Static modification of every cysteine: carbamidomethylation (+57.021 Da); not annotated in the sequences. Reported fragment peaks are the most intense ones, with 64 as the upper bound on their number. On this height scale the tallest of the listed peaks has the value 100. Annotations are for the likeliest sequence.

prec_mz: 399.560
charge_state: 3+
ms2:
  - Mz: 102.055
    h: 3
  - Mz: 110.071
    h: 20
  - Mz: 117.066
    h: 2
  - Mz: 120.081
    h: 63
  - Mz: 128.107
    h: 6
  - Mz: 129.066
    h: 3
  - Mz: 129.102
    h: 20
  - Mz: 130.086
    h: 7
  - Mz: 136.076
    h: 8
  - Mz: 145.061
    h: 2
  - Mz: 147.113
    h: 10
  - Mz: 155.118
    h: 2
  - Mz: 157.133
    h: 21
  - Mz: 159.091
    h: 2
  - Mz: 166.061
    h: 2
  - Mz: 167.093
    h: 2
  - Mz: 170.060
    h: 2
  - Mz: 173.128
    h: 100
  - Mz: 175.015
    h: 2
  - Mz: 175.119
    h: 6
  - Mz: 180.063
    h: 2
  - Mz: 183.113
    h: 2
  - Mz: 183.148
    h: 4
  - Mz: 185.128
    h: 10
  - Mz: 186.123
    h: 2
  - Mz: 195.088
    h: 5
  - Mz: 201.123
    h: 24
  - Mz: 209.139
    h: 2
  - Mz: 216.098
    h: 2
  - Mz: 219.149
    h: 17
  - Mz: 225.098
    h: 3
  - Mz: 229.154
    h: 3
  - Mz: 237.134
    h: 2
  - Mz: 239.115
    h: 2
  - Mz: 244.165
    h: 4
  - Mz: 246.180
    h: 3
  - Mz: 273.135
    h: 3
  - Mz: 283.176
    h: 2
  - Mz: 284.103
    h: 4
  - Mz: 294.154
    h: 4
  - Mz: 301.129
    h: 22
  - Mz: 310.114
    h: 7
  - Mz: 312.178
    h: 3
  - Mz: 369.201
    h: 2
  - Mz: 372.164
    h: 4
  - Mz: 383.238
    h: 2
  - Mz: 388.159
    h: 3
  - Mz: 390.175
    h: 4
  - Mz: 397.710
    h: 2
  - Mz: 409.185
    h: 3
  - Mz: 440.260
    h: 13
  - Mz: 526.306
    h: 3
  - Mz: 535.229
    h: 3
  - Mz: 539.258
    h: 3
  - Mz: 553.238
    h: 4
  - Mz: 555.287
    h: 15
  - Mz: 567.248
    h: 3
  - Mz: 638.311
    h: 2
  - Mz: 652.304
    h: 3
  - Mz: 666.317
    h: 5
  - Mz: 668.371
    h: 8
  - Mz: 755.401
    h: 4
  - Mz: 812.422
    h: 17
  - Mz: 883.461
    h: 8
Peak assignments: 147.113: y1 +K | 246.180: y2 +V | 383.238: y3 +H | 440.260: y4 +G | 555.287: y5 +D | 668.371: y6 +L | 755.401: y7 +S | 812.422: y8 +G | 883.461: y9 +A | 201.123: b2 +SL | 129.102: y1-H2O | 130.086: y1-NH3 | 229.154: y2-NH3 | 369.201: y7-H2O++ | 397.710: y8-H2O++ | 183.113: b2-H2O | 173.128: a2 | 117.066: internal-GS-CO | 129.066: internal-AG | 145.061: internal-GS | 157.133: internal-LA-CO | 167.093: internal-GH-CO | 185.128: internal-LA | 195.088: internal-GH | 209.139: internal-HV-CO | 216.098: internal-AGS | 237.134: internal-HV | 294.154: internal-GHV | 310.114: internal-DGH | 409.185: internal-DGHV | 110.071: immonium H
Leading candidate: SLLAGSLDGHVK
P(correct): 99%
Elemental formula: C52H89N15O17; Calculated mass: 1195.6561 Da; Intensity explained: 62%; Cleavages seen: 10 of 11; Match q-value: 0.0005; Neutral mass: 1195.658 Da

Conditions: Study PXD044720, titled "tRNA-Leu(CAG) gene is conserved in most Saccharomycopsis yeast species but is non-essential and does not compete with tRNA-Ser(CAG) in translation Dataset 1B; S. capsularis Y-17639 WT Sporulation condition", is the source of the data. The biological material was derived from Saccharomycopsis capsularis. Cells from YM agar (25 °C, 24 days) lysed and digested with LysC/trypsin using Preomics iST kit, with or without iST fractionation; C18 nanoLC, 60 or 180 min gradient, Q Exactive DDA top-12 HCD. The sample: strain: Y-17639; genotype: wild type; material: cells; medium: YM agar; time: 24 days; condition: sporulation. Digestion enzyme: trypsin. MS instrument: Q Exactive. Where isotope peaks gave a fragment's charge, it was converted to its singly charged m/z.